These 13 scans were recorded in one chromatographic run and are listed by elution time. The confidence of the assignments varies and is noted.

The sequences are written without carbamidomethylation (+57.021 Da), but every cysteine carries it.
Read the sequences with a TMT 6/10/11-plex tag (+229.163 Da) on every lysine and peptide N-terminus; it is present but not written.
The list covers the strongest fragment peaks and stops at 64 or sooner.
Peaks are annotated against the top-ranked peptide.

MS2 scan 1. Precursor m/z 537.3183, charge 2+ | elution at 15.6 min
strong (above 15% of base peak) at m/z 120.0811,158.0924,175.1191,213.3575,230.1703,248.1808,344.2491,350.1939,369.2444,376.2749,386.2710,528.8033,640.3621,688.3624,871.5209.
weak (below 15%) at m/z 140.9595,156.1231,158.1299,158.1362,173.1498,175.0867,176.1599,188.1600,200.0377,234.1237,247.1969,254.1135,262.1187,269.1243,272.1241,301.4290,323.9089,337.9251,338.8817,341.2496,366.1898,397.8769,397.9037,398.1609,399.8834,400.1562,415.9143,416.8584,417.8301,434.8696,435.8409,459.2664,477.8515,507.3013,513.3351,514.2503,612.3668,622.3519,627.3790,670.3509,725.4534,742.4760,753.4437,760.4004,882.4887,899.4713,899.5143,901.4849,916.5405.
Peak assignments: 175.1191 -> y(1) +R, 688.3624 -> y(6), 386.2710 -> b(1) +R, 899.5143 -> b(6), 158.0924 -> y(1)-NH3, 670.3509 -> y(6)-H2O, 640.3621 -> b(4)-NH3, 753.4437 -> b(5)-NH3, 882.4887 -> b(6)-NH3, 871.5209 -> a(6), 528.8033 -> parent-NH3 2+, 254.1135 -> SPS-H2O internal, 272.1241 -> SPS internal, 230.1703 -> whole tag
Likeliest peptide: RSPSLER
Match probability: 0.45
Lower-ranked matches: RAALEER (prob. 0.10)
Different peptides fit this precursor.

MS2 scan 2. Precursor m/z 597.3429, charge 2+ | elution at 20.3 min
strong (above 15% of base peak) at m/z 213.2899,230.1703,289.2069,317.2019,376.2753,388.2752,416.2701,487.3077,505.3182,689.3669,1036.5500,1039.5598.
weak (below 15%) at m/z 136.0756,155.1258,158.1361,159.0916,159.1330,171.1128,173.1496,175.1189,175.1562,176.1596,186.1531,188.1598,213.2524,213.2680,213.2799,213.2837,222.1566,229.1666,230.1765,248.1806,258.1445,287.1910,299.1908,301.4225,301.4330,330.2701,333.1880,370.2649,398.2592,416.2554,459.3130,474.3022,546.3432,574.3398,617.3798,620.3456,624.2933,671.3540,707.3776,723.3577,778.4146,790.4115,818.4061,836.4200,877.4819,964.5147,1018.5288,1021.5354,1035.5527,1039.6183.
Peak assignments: 376.2753 -> y(1) +K, 505.3182 -> y(2) +E, 620.3456 -> y(3) +D, 707.3776 -> y(4) +S, 778.4146 -> y(5) +A, 877.4819 -> y(6) +V, 317.2019 -> b(1) +S, 416.2701 -> b(2) +V, 487.3077 -> b(3) +A, 574.3398 -> b(4) +S, 689.3669 -> b(5) +D, 818.4061 -> b(6) +E, 398.2592 -> b(2)-H2O, 671.3540 -> b(5)-H2O, 289.2069 -> a(1), 388.2752 -> a(2), 459.3130 -> a(3), 546.3432 -> a(4), 790.4115 -> a(6), 171.1128 -> VA internal, 258.1445 -> VAS internal, 230.1703 -> whole tag
Likeliest peptide: SVASDEK
Match probability: 0.99
Lower-ranked matches: none close
From protein: Synemin (Synm, Q70IV5)

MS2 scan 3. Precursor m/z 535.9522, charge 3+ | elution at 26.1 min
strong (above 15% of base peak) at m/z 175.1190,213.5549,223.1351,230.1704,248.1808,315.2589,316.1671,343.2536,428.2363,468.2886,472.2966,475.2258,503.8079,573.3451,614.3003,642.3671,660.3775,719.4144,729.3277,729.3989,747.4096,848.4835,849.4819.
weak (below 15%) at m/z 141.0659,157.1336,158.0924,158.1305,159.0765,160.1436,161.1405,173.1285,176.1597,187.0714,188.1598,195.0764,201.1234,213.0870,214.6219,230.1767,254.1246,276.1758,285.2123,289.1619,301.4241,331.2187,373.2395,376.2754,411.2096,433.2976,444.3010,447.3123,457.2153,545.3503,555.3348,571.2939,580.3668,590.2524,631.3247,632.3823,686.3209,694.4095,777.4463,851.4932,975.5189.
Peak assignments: 175.1190 -> y(1) +R, 331.2187 -> y(2) +R, 223.1351 -> y(3) 2+ +N, 631.3247 -> y(5) +GE, 316.1671 -> y(5) 2+, 343.2536 -> b(1) +I, 472.2966 -> b(2) +E, 573.3451 -> b(3) +T, 660.3775 -> b(4) +S, 747.4096 -> b(5) +S, 975.5189 -> b(7) +LD, 158.0924 -> y(1)-NH3, 428.2363 -> y(3)-NH3, 214.6219 -> y(3)-NH3 2+, 614.3003 -> y(5)-NH3, 729.3277 -> y(6)-NH3, 555.3348 -> b(3)-H2O, 642.3671 -> b(4)-H2O, 729.3989 -> b(5)-H2O, 315.2589 -> a(1), 444.3010 -> a(2), 545.3503 -> a(3), 632.3823 -> a(4), 719.4144 -> a(5), 159.0765 -> GE-CO internal, 173.1285 -> SL-CO internal, 187.0714 -> GE internal, 201.1234 -> SL internal, 457.2153 -> GENR internal, 230.1704 -> whole tag
Likeliest peptide: IETSSLDGENRR
Match probability: 0.99
Lower-ranked matches: none close

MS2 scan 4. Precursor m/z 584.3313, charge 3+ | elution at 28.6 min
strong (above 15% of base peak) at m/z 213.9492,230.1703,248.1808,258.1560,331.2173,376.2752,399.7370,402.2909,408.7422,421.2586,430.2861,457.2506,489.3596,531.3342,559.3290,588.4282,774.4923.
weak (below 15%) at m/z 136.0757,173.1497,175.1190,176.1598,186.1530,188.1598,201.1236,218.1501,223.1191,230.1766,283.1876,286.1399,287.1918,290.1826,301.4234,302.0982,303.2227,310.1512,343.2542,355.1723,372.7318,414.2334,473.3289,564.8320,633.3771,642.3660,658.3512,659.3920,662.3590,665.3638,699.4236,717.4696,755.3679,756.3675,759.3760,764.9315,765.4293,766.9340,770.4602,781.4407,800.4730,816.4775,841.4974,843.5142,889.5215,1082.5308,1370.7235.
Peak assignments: 376.2752 -> y(1) +K, 489.3596 -> y(2) +I, 588.4282 -> y(3) +V, 717.4696 -> y(4) +E, 774.4923 -> y(5) +G, 889.5215 -> y(6) +D, 331.2173 -> b(1) +T, 430.2861 -> b(2) +V, 559.3290 -> b(3) +E, 642.3660 -> b(4)-CH4SO, 303.2227 -> a(1), 402.2909 -> a(2), 531.3342 -> a(3), 286.1399 -> GEV internal, 302.0982 -> DGE internal, 230.1703 -> whole tag
Likeliest peptide: TVEM(+15.99)RDGEVIK
Match probability: 0.99
Lower-ranked matches: none close
From protein: Glial fibrillary acidic protein (Gfap, P03995)

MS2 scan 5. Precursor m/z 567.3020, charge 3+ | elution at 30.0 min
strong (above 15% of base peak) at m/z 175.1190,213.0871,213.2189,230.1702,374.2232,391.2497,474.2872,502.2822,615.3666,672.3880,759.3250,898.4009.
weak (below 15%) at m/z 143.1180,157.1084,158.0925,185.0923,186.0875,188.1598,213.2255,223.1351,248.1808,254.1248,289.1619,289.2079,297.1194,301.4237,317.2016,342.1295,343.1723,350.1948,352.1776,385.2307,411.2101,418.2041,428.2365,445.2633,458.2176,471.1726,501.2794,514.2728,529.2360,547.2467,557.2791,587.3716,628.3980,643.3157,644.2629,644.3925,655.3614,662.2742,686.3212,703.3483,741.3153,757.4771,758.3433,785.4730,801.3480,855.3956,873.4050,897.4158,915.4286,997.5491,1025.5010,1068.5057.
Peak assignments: 175.1190 -> y(1) +R, 445.2633 -> y(3) +NR, 223.1351 -> y(3) 2+, 703.3483 -> y(5) +EE, 352.1776 -> y(5) 2+, 915.4286 -> y(7) +PD, 458.2176 -> y(7) 2+, 317.2016 -> b(1) +S, 374.2232 -> b(2) +G, 502.2822 -> b(3) +Q, 615.3666 -> b(4) +L, 672.3880 -> b(5) +G, 785.4730 -> b(6) +L, 997.5491 -> b(8) +PD, 157.1084 -> y(1)-H2O, 158.0925 -> y(1)-NH3, 428.2365 -> y(3)-NH3, 557.2791 -> y(4)-NH3, 686.3212 -> y(5)-NH3, 343.1723 -> y(5)-H2O 2+, 801.3480 -> y(6)-NH3, 897.4158 -> y(7)-H2O, 898.4009 -> y(7)-NH3, 1068.5057 -> y(9)-NH3, 655.3614 -> b(5)-NH3, 289.2079 -> a(1), 474.2872 -> a(3), 587.3716 -> a(4), 644.3925 -> a(5), 757.4771 -> a(6), 185.0923 -> PD-CO internal, 186.0875 -> GQ internal, 213.0871 -> PD internal, 342.1295 -> PDE internal, 471.1726 -> PDEE internal, 529.2360 -> EENR internal, 741.3153 -> PDEENR internal, 230.1702 -> whole tag
Likeliest peptide: SGQLGLPDEENRR
Match probability: 0.99
Lower-ranked matches: none close
From protein: Secretogranin-2 (Scg2, Q03517)

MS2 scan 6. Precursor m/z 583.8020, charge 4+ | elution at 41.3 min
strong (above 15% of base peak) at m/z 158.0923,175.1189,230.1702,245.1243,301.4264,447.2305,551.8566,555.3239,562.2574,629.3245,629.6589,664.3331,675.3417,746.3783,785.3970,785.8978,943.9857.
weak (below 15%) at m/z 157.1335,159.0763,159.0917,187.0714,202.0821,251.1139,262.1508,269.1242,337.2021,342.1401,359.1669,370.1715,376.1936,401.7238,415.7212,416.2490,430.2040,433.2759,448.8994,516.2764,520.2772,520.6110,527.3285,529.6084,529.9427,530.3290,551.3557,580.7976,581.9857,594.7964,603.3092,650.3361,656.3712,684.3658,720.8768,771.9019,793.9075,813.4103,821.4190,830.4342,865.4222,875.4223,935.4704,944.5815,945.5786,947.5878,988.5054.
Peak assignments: 175.1189 -> y(1) +R, 262.1508 -> y(2) +S, 376.1936 -> y(3) +N, 447.2305 -> y(4) +A, 562.2574 -> y(5) +D, 675.3417 -> y(6) +L, 746.3783 -> y(7) +A, 875.4223 -> y(8) +E, 988.5054 -> y(9) +L, 416.2490 -> b(1) +W, 830.4342 -> b(4) +REE, 415.7212 -> b(4) 2+, 594.7964 -> b(7) 2+ +QTE, 448.8994 -> b(8) 3+ +R, 793.9075 -> b(10) 2+ +LE, 529.6084 -> b(10) 3+, 629.3245 -> b(13) 3+ +ALD, 158.0923 -> y(1)-NH3, 245.1243 -> y(2)-NH3, 359.1669 -> y(3)-NH3, 430.2040 -> y(4)-NH3, 555.3239 -> b(2)-NH3, 684.3658 -> b(3)-NH3, 813.4103 -> b(4)-NH3, 664.3331 -> b(8)-NH3 2+, 720.8768 -> b(9)-NH3 2+, 785.3970 -> b(10)-NH3 2+, 159.0763 -> DA-CO internal, 187.0714 -> DA internal, 202.0821 -> NS internal, 159.0917 -> imm W, 230.1702 -> whole tag, 529.9427 -> b(10) 3+ isotope, 629.6589 -> b(13) 3+ isotope, 785.8978 -> b(10)-NH3 2+ isotope
Likeliest peptide: WREEQTERLEALDANSR
Match probability: 0.99
Lower-ranked matches: none close
From protein: Clathrin light chain A (Clta, O08585)

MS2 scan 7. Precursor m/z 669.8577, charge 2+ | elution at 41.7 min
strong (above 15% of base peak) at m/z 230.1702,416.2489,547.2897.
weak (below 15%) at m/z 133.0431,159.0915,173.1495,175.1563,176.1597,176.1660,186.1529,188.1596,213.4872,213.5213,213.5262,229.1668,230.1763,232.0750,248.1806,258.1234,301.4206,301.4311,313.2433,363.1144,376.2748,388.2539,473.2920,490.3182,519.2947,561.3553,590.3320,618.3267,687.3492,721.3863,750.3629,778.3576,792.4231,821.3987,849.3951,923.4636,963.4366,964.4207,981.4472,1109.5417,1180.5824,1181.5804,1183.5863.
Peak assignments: 376.2748 -> y(1) +K, 490.3182 -> y(2) +N, 561.3553 -> y(3) +A, 721.3863 -> y(4) +C, 792.4231 -> y(5) +A, 923.4636 -> y(6) +M, 416.2489 -> b(1) +W, 547.2897 -> b(2) +M, 618.3267 -> b(3) +A, 778.3576 -> b(4) +C, 849.3951 -> b(5) +A, 963.4366 -> b(6) +N, 473.2920 -> y(2)-NH3, 388.2539 -> a(1), 519.2947 -> a(2), 590.3320 -> a(3), 750.3629 -> a(4), 821.3987 -> a(5), 232.0750 -> AC internal, 363.1144 -> MAC internal, 133.0431 -> imm C(cam), 159.0915 -> imm W, 230.1702 -> whole tag
Likeliest peptide: WMACANK
Match probability: 0.99
Lower-ranked matches: none close
From protein: Voltage-dependent calcium channel subunit alpha-2/delta-3 (Cacna2d3, Q9Z1L5)

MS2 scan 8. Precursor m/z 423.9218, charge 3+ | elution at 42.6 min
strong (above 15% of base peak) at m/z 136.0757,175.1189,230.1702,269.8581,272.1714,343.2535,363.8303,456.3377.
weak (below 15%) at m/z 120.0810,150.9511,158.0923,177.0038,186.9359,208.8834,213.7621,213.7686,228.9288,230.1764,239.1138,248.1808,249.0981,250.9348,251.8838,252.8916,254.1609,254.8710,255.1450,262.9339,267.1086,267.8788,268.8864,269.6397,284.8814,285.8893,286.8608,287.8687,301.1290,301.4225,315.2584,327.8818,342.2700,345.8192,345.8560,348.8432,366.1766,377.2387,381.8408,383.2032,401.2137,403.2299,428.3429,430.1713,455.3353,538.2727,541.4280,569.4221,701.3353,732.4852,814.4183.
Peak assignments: 175.1189 -> y(1) +R, 272.1714 -> y(2) +P, 401.2137 -> y(3) +E, 538.2727 -> y(4) +H, 269.6397 -> y(4) 2+, 701.3353 -> y(5) +Y, 814.4183 -> y(6) +L, 343.2535 -> b(1) +I, 456.3377 -> b(2) +L, 569.4221 -> b(3) +L, 732.4852 -> b(4) +Y, 158.0923 -> y(1)-NH3, 254.1609 -> y(2)-H2O, 255.1450 -> y(2)-NH3, 383.2032 -> y(3)-H2O, 315.2584 -> a(1), 428.3429 -> a(2), 541.4280 -> a(3), 239.1138 -> HE-CO internal, 249.0981 -> HE-H2O internal, 267.1086 -> HE internal, 301.1290 -> YH internal, 430.1713 -> YHE internal, 136.0757 -> imm Y, 230.1702 -> whole tag
Likeliest peptide: ILLYHEPR
Match probability: 0.99
Lower-ranked matches: none close
From protein: PWWP domain-containing DNA repair factor 3A (Pwwp3a, Q6DID5)

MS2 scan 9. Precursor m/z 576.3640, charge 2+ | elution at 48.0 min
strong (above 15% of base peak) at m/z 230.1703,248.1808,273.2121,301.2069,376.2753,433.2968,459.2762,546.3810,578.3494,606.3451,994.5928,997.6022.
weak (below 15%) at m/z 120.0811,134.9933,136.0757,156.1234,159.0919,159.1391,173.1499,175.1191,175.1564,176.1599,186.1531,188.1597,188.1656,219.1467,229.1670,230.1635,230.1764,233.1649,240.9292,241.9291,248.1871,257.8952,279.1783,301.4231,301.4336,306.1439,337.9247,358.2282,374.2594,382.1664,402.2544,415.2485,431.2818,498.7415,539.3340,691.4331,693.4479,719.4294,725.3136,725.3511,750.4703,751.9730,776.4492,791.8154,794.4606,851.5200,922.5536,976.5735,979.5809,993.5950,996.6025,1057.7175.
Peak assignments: 376.2753 -> y(1) +K, 433.2968 -> y(2) +G, 546.3810 -> y(3) +L, 693.4479 -> y(4) +F, 750.4703 -> y(5) +G, 851.5200 -> y(6) +T, 301.2069 -> b(1) +A, 402.2544 -> b(2) +T, 459.2762 -> b(3) +G, 606.3451 -> b(4) +F, 719.4294 -> b(5) +L, 776.4492 -> b(6) +G, 273.2121 -> a(1), 374.2594 -> a(2), 431.2818 -> a(3), 578.3494 -> a(4), 691.4331 -> a(5), 306.1439 -> TGF internal, 120.0811 -> imm F, 230.1703 -> whole tag
Likeliest peptide: ATGFLGK
Match probability: 0.99
Lower-ranked matches: none close

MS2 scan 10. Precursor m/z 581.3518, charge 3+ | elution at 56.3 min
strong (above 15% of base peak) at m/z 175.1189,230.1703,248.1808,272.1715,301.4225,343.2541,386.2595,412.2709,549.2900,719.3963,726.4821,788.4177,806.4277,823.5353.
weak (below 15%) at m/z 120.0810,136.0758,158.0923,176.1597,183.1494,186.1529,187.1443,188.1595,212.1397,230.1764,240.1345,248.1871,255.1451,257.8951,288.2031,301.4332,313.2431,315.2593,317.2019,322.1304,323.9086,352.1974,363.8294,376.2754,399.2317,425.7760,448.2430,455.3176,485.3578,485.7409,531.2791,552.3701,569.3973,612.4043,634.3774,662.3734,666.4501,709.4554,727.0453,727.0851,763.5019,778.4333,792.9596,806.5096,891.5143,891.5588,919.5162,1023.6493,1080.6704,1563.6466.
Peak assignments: 175.1189 -> y(1) +R, 272.1715 -> y(2) +P, 726.4821 -> y(4) +PK, 823.5353 -> y(5) +P, 412.2709 -> y(5) 2+, 1023.6493 -> y(7) +SL, 1080.6704 -> y(8) +G, 317.2019 -> b(1) +S, 448.2430 -> b(2) +M, 549.2900 -> b(3) +T, 662.3734 -> b(4) +L, 719.3963 -> b(5) +G, 806.4277 -> b(6) +S, 919.5162 -> b(7) +L, 158.0923 -> y(1)-NH3, 255.1451 -> y(2)-NH3, 612.4043 -> y(3)-NH3, 709.4554 -> y(4)-NH3, 806.5096 -> y(5)-NH3, 531.2791 -> b(3)-H2O, 788.4177 -> b(6)-H2O, 634.3774 -> a(4), 778.4333 -> a(6), 891.5143 -> a(7), 455.3176 -> PK internal, 552.3701 -> PPK internal, 230.1703 -> whole tag
Likeliest peptide: SMTLGSLPPKPR
Match probability: 0.99
Lower-ranked matches: none close
From protein: Adhesion G protein-coupled receptor B2 (Adgrb2, Q8CGM1)

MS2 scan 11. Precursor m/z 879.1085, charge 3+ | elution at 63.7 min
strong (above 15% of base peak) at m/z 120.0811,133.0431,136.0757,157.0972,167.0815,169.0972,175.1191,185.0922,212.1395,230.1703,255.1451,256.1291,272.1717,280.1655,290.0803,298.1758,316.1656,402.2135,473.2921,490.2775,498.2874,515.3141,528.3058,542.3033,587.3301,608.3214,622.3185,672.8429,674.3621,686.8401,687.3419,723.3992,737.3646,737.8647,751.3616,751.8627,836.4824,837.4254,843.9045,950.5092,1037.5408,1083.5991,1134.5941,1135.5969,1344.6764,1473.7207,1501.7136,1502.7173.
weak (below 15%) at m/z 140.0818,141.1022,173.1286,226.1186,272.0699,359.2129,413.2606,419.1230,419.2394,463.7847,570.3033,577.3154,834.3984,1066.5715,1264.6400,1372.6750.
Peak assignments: 175.1191 -> y(1) +R, 272.1717 -> y(2) +P, 419.2394 -> y(3) +F, 490.2775 -> y(4) +A, 587.3301 -> y(5) +P, 674.3621 -> y(6) +S, 837.4254 -> y(7) +Y, 950.5092 -> y(8) +I, 1037.5408 -> y(9) +S, 1134.5941 -> y(10) +P, 359.2129 -> b(1) +E, 515.3141 -> b(2) +R, 1083.5991 -> b(7), 542.3033 -> b(7) 2+, 622.3185 -> b(8) 2+ +C, 1372.6750 -> b(9) +E, 686.8401 -> b(9) 2+, 1501.7136 -> b(10) +E, 751.3616 -> b(10) 2+, 255.1451 -> y(2)-NH3, 402.2135 -> y(3)-NH3, 570.3033 -> y(5)-NH3, 498.2874 -> b(2)-NH3, 298.1758 -> b(3)-NH3 2+, 723.3992 -> b(4)-NH3, 836.4824 -> b(5)-NH3, 1066.5715 -> b(7)-NH3, 834.3984 -> b(12)-H2O 2+, 1344.6764 -> a(9), 1473.7207 -> a(10), 141.1022 -> PA-CO internal, 157.0972 -> PS-CO internal, 167.0815 -> PS-H2O internal, 169.0972 -> PA internal, 185.0922 -> PS internal, 226.1186 -> PQ internal, 256.1291 -> SPA internal, 272.0699 -> EC-H2O internal, 290.0803 -> EC internal, 316.1656 -> PAF internal, 419.1230 -> ECE internal, 120.0811 -> imm F, 133.0431 -> imm C(cam), 136.0757 -> imm Y, 230.1703 -> whole tag, 687.3419 -> b(9) 2+ isotope, 751.8627 -> b(10) 2+ isotope, 1135.5969 -> y(10) isotope, 1502.7173 -> b(10) isotope
Likeliest peptide: ERPQLTECEEPSIYSPAFPR
Match probability: 0.99
Lower-ranked matches: none close
From protein: Membrane-associated phosphatidylinositol transfer protein 1 (Pitpnm1, O35954)

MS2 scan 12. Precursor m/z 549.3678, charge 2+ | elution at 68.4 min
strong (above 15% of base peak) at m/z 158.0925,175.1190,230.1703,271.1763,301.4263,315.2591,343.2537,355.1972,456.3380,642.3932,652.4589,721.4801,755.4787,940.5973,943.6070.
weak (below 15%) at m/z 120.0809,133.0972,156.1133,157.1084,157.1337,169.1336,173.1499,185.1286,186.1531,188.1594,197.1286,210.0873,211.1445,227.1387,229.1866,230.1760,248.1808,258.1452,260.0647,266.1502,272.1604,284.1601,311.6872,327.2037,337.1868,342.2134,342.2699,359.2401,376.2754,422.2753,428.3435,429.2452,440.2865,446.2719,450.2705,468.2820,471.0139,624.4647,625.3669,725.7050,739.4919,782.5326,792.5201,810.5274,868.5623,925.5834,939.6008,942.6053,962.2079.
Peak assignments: 175.1190 -> y(1) +R, 359.2401 -> y(3) +AI, 446.2719 -> y(4) +S, 642.3932 -> y(6) +PV, 755.4787 -> y(7) +L, 343.2537 -> b(1) +I, 456.3380 -> b(2) +L, 652.4589 -> b(4) +PV, 739.4919 -> b(5) +S, 810.5274 -> b(6) +A, 157.1084 -> y(1)-H2O, 158.0925 -> y(1)-NH3, 271.1763 -> y(2)-NH3, 342.2134 -> y(3)-NH3, 429.2452 -> y(4)-NH3, 625.3669 -> y(6)-NH3, 721.4801 -> b(5)-H2O, 792.5201 -> b(6)-H2O, 315.2591 -> a(1), 428.3435 -> a(2), 624.4647 -> a(4), 782.5326 -> a(6), 157.1337 -> AI-CO internal, 169.1336 -> PV-CO internal, 185.1286 -> AI internal, 197.1286 -> PV internal, 211.1445 -> LP internal, 258.1452 -> VSA internal, 266.1502 -> PVS-H2O internal, 272.1604 -> SAI internal, 284.1601 -> PVS internal, 355.1972 -> PVSA internal, 468.2820 -> PVSAI internal, 230.1703 -> whole tag
Likeliest peptide: ILPVSAIR
Match probability: 0.99
Lower-ranked matches: none close
From protein: 1-phosphatidylinositol 4,5-bisphosphate phosphodiesterase beta-3 (Plcb3, P51432)

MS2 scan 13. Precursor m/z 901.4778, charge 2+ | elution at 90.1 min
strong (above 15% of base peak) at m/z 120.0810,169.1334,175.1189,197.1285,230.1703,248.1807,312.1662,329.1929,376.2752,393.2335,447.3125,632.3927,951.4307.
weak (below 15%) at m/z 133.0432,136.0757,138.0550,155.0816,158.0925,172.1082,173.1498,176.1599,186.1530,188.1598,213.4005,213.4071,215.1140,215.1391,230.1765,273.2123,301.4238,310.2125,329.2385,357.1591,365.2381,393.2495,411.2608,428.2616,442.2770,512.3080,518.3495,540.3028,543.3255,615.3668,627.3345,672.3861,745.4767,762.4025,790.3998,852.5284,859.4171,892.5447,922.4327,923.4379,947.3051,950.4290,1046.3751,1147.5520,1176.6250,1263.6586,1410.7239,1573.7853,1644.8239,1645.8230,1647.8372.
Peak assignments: 175.1189 -> y(1) +R, 329.1929 -> y(3) +PG, 442.2770 -> y(4) +I, 543.3255 -> y(5) +T, 852.5284 -> y(8) +PVI, 393.2335 -> b(1) +Y, 540.3028 -> b(2) +F, 627.3345 -> b(3) +S, 790.3998 -> b(4) +Y, 950.4290 -> b(5) +C, 158.0925 -> y(1)-NH3, 215.1140 -> y(2)-NH3, 312.1662 -> y(3)-NH3, 365.2381 -> a(1), 512.3080 -> a(2), 762.4025 -> a(4), 922.4327 -> a(5), 310.2125 -> PVI internal, 357.1591 -> CPV internal, 411.2608 -> PVIT internal, 120.0810 -> imm F, 133.0432 -> imm C(cam), 136.0757 -> imm Y, 230.1703 -> whole tag, 951.4307 -> b(5) isotope
Likeliest peptide: YFSYCPVITIPGR
Match probability: 0.99
Lower-ranked matches: none close
From protein: Putative ATP-dependent RNA helicase DHX57 (Dhx57, Q6P5D3)

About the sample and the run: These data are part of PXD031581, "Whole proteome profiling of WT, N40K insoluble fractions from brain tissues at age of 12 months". In terms of species, the sample is from Mus musculus. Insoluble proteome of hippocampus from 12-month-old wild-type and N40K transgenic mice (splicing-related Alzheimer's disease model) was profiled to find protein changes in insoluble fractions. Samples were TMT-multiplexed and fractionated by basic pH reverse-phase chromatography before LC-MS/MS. Experimental condition: run type: fraction series; material: hippocampus; time: 12 months of age; extract: RIPA-insoluble fraction (8 M urea, 2% SDS); tmt mix: wild type and N40K transgenic; fraction: 30. Protease: trypsin. The mass spectrometer used was Q Exactive HF, with HCD as the fragmentation method.